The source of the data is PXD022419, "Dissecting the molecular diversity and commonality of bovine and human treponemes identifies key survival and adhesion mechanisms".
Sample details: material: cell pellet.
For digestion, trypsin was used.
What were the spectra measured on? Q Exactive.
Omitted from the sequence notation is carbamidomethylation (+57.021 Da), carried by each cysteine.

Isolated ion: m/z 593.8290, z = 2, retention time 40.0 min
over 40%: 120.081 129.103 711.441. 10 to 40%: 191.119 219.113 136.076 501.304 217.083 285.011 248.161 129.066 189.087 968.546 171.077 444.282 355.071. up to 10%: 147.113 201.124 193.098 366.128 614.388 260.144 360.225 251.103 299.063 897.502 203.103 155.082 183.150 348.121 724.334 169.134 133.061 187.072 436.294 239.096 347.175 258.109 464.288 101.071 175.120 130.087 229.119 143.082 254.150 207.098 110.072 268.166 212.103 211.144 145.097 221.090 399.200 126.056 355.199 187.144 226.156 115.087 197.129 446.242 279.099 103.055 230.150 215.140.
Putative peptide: FAAGEPLGPVTK
Posterior probability: 99%
Next best: none in contention
Molecular formula: C55H87N13O16 | Monoisotopic mass: 1185.6394 Da | Share of listed intensity explained: 66% | Bond coverage: 9 of 11 | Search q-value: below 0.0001 | From protein: DNA gyrase subunit B (gyrB, A0AA87NLT6)
Peaks accounted for: 101.071 int(AG-28), 115.087 int(AA-28), 120.081 immonium F, 129.066 int(AG), 129.103 y1-18, 130.087 y1-17, 143.082 int(AA), 147.113 y1, 155.082 int(GP), 169.134 int(PV-28), 183.150 int(PL-28), 187.072 int(GE), 191.119 a2, 197.129 int(PV), 201.124 int(VT), 211.144 int(PL), 219.113 b2, 230.150 y2-18, 248.161 y2, 254.150 int(GPV), 258.109 int(AGE), 268.166 int(PLG), 347.175 b4, 355.199 int(GPVT), 444.282 y4, 464.288 int(PLGPV), 501.304 y5, 614.388 y6, 711.441 y7, 897.502 y9, 968.546 y10